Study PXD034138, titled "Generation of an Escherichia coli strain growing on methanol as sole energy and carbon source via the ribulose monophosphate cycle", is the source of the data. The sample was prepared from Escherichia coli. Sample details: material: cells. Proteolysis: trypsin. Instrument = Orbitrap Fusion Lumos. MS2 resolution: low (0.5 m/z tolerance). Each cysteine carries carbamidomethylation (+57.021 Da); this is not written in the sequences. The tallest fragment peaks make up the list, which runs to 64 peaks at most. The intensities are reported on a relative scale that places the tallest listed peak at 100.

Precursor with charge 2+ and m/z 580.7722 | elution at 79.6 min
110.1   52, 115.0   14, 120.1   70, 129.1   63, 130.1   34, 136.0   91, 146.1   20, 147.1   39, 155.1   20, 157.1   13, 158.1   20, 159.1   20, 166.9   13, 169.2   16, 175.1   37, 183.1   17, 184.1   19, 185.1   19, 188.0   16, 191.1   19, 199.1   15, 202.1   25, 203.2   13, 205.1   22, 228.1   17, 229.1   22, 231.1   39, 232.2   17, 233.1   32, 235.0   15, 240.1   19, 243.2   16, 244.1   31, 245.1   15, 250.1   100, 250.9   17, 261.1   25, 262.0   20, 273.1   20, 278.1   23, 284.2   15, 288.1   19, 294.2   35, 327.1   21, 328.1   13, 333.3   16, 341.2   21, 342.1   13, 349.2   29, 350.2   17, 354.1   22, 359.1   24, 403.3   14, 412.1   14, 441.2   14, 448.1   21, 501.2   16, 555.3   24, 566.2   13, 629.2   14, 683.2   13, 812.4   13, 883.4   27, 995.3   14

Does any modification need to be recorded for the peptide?
No, nothing to report.

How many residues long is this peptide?
11 residues in total.

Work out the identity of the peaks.
y1 147.1, y2 294.2, y3 441.2, y5 555.3, y8 812.4, y9 883.4, b2 278.1, b3 349.2, y1-H2O 129.1, b2-NH3 261.1, a2 250.1, immonium F 120.1, immonium Y 136.0

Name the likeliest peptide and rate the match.
NYAEGAGGFFK (confidence 99%)